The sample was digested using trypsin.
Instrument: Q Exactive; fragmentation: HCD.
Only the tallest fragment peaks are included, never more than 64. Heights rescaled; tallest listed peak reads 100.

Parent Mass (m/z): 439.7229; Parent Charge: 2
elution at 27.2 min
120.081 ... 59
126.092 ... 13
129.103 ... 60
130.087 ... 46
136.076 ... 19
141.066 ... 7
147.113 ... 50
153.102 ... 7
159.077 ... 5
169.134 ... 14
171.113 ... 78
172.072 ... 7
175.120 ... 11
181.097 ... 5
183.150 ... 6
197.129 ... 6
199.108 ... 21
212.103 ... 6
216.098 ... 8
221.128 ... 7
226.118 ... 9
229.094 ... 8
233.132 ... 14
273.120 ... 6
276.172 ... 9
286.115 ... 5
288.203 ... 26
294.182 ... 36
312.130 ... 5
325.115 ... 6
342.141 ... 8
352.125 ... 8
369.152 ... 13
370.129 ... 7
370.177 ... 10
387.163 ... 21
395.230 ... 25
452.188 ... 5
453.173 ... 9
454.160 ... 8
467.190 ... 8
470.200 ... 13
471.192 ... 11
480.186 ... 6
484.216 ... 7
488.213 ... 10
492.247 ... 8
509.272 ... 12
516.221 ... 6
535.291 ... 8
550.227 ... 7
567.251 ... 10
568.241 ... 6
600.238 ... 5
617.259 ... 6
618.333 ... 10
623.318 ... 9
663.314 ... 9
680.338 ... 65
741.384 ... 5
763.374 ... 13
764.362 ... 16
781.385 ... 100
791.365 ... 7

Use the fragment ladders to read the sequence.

The precursor has m/z 439.7229 and charge 2+, which gives a neutral mass of 877.431 Da.

y ions, from the C-terminus, starting at water plus a proton (19.018):
y1 147.113: +128.095 = K
y2 294.182: +147.069 = F
y3 395.230: +101.048 = T
y4 509.272: +114.042 = N
y5 623.318: +114.046 = N
y6 680.338: +57.020 = G
y7 781.385: +101.047 = T
MH+ exceeds the last y ion by 97.05, corresponding to P

b ions in order from the N-terminus, measured from a proton (1.007):
b2 199.108: +198.101 = maybe P + T; order not shown
b4 370.177: +171.069 = maybe G + N; order not shown
b5 484.216: +114.039 = N
How far from the last b ion to MH+ minus water? 376.21 = a gap, left open

Peptide: PTGNNTFK | calculated mass: 877.429 Da.

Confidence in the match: high
Peaks accounted for:
120.081	imm F
129.103	y(1)-18
130.087	y(1)-17
141.066	int. TG-18
147.113	y(1)
159.077	int. TG
171.113	a(2)
172.072	int. GN
181.097	b(2)-18
199.108	b(2)
216.098	int. NT
229.094	int. NN
273.120	int. TGN
276.172	y(2)-18
286.115	int. GNN
294.182	y(2)
370.177	b(4)
387.163	int. TGNN
395.230	y(3)
467.190	b(5)-17
484.216	b(5)
492.247	y(4)-17
509.272	y(4)
567.251	b(6)-18
568.241	b(6)-17
623.318	y(5)
663.314	y(6)-17
680.338	y(6)
763.374	y(7)-18
764.362	y(7)-17
781.385	y(7)